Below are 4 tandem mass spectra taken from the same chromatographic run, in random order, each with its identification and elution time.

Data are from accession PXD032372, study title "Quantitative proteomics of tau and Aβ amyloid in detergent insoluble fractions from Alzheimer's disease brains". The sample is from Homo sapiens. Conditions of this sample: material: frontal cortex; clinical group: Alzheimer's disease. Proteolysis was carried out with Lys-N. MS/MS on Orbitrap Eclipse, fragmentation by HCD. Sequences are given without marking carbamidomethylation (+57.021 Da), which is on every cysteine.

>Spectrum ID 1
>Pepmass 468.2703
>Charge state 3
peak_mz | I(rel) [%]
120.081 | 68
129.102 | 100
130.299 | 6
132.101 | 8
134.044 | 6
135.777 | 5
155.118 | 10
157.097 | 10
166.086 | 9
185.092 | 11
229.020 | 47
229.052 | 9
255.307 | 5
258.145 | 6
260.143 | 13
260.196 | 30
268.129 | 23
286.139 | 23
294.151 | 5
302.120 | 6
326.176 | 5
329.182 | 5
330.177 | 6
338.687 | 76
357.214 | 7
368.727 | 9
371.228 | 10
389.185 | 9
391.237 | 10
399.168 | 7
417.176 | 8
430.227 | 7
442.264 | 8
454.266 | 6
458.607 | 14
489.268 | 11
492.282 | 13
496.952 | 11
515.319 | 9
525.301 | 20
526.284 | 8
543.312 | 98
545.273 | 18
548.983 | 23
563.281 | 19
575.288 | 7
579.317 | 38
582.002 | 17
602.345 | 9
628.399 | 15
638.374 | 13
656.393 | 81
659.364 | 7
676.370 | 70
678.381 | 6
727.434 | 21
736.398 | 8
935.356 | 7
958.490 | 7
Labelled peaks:
132.10  y1
157.10  int. PS-CO
185.09  int. PS
258.15  b2
260.14  int. MK
260.20  y2
268.13  int. PST-H2O
286.14  int. PST
330.18  y6-NH3^2
338.69  y6^2
357.21  int. TALA
371.23  b3
391.24  y3
417.18  int. PSTM
454.27  b4-H2O
492.28  y4
515.32  a5
525.30  b5-H2O
526.28  b5-NH3
543.31  b5
545.27  int. PSTMK
579.32  y5
628.40  a6
656.39  b6
676.37  y6
727.43  b7
ID: KEITALAPSTMKI - secure
Retention time: 60.8 min

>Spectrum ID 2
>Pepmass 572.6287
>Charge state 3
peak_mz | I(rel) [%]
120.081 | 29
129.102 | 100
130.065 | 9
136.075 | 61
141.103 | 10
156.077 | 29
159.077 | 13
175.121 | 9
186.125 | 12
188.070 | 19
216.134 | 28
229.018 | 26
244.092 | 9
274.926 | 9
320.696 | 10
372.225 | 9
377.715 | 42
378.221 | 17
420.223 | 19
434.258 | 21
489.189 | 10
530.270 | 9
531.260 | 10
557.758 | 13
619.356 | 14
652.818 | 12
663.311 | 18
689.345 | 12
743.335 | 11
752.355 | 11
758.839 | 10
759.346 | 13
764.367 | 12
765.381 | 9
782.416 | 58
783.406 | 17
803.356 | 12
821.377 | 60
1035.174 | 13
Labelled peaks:
120.08  imm. F
129.10  b2^2
136.08  imm. Y
159.08  int. GT
216.13  int. SK
244.09  int. DQ
420.22  y3
530.27  y4-H2O
531.26  y4-NH3
619.36  b6
663.31  y5
782.42  b7
821.38  y7
ID: KKAFSGYLGTDQSKW - secure
Retention time: 47.8 min

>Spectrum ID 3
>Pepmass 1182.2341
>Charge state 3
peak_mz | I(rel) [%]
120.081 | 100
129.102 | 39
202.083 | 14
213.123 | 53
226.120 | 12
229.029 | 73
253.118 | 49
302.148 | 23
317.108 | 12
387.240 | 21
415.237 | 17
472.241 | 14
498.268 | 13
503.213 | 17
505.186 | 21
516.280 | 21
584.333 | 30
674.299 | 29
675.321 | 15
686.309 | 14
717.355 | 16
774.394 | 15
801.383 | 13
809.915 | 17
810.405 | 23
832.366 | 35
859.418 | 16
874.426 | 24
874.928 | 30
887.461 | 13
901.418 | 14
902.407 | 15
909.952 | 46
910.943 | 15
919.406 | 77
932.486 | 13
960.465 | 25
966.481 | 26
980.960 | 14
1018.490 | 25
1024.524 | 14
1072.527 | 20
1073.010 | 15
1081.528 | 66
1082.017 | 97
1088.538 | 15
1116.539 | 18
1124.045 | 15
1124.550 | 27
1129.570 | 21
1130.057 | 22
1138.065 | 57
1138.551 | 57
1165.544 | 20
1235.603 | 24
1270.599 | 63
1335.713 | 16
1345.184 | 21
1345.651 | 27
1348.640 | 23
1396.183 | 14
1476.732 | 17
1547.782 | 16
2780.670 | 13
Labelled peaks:
120.08  imm. F
202.08  int. SN
226.12  b2-H2O
253.12  y2
317.11  int. NSD
415.24  int. IPFG
472.24  b4
516.28  int. PFGIT
674.30  b6
774.39  b14^2
801.38  b15-NH3^2
809.92  b15^2
832.37  b8
874.43  b16^2
874.93  b16^2 iso1
901.42  b17-NH3^2
909.95  b17^2
960.47  b9
966.48  b18^2
1072.53  b20-H2O^2
1073.01  b20-NH3^2
1081.53  b20^2
1088.54  b10
1138.07  b21^2
1235.60  b11
1270.60  y12
1345.18  b25^2
1348.64  y25-NH3^2
1476.73  b13
1547.78  b14
ID: KDVESDSAKQFLQAAEAIDDIPFGITSNSDVFS - secure
Retention time: 107.4 min

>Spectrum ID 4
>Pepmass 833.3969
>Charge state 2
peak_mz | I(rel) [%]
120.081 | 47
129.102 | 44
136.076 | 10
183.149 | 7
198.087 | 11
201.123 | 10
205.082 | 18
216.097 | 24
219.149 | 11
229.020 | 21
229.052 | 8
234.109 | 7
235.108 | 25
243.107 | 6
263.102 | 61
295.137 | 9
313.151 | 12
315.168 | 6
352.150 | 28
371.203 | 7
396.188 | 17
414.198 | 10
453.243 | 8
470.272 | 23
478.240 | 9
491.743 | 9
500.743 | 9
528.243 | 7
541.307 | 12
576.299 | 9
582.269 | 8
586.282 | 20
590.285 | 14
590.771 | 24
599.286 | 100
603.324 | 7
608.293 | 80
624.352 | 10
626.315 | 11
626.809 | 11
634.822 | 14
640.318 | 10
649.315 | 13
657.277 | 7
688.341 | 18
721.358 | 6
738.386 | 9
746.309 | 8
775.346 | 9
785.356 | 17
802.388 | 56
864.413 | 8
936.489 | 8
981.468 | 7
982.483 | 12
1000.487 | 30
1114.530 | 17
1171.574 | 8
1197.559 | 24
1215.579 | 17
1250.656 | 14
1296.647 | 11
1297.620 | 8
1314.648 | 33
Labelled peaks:
120.08  imm. F
198.09  int. TN-H2O
201.12  int. TV
205.08  y2
216.10  int. TN
235.11  int. FD-CO
243.11  int. NQ
263.10  int. FD
295.14  int. NPT-H2O
313.15  int. NPT
315.17  int. NTV
352.15  y3
371.20  b3
414.20  int. PTNT
453.24  b4-NH3
470.27  b4
491.74  b9-H2O^2
500.74  b9^2
541.31  b5
599.29  b11-H2O^2
608.29  b11^2
649.32  b12-NH3^2
688.34  b6
738.39  b7-CH4SO
785.36  b7-NH3
802.39  b7
864.41  y8
936.49  b9-CH4SO
982.48  b9-H2O
1000.49  b9
1114.53  b10
1197.56  b11-H2O
1215.58  b11
1296.65  b12-H2O
1297.62  b12-NH3
1314.65  b12
ID: KNQVAM(ox)NPTNTVFDA - secure
Retention time: 64.0 min